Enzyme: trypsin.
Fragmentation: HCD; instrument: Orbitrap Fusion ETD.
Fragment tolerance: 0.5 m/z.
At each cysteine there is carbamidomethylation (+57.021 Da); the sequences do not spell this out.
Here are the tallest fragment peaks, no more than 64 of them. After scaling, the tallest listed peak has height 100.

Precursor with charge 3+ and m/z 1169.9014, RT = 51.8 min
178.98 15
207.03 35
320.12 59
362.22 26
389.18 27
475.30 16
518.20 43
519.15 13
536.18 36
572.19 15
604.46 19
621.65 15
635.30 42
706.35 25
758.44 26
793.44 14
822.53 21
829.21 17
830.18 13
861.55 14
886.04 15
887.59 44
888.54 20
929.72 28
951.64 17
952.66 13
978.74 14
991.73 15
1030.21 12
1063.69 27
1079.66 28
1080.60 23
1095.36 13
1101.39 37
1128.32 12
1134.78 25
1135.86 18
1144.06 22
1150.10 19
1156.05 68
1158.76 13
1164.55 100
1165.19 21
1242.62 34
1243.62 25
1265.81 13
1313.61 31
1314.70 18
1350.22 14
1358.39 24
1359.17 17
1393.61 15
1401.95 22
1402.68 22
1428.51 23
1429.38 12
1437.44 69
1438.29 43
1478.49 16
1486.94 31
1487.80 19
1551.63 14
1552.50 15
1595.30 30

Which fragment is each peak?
{"362.22": "y3 +SKK", "475.30": "y4 +I", "604.46": "y5 +E", "822.53": "y7 +AF", "951.64": "y8 +E", "1079.66": "y9 +Q", "1242.62": "y10 +Y", "1313.61": "y11 +A", "886.04": "y15++", "929.72": "y16++ +S", "1144.06": "y20++", "1358.39": "y24++", "1401.95": "y25++ +S", "1437.44": "y26++ +A", "1486.94": "y27++ +V", "991.73": "y27+++", "1063.69": "y29+++ +SE", "1101.39": "y30+++ +L", "207.03": "b1 +[+43.0058]-Y", "320.12": "b2 +L", "536.18": "b4 +SE", "635.30": "b5 +V", "706.35": "b6 +A", "793.44": "b7 +S", "389.18": "b3-H2O", "518.20": "b4-H2O", "178.98": "a1", "1551.63": "b14 or y28++", "519.15": "b4-H2O M+1", "952.66": "y8 M+1", "1080.60": "y9 M+1", "1243.62": "y10 M+1", "1314.70": "y11 M+1"}

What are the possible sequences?
[+43.0058]-YLSEVASGENKQTTVSNSQQAYQEAFEISKK, 90%

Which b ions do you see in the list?
b1, b2, b4, b5, b6 and b7.

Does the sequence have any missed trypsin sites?
No cut occurred after K11 and K30, so the count is 2.

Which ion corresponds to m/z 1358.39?
For m/z 1358.39, the assignment is y24++: the last 24 residues (GENKQTTVSNSQQAYQEAFEISKK), charge 2+.

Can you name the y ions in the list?
y3, y4, y5, y7, y8, y9, y10, y11, y15, y16, y20, y24, y25, y26, y27, y29 and y30.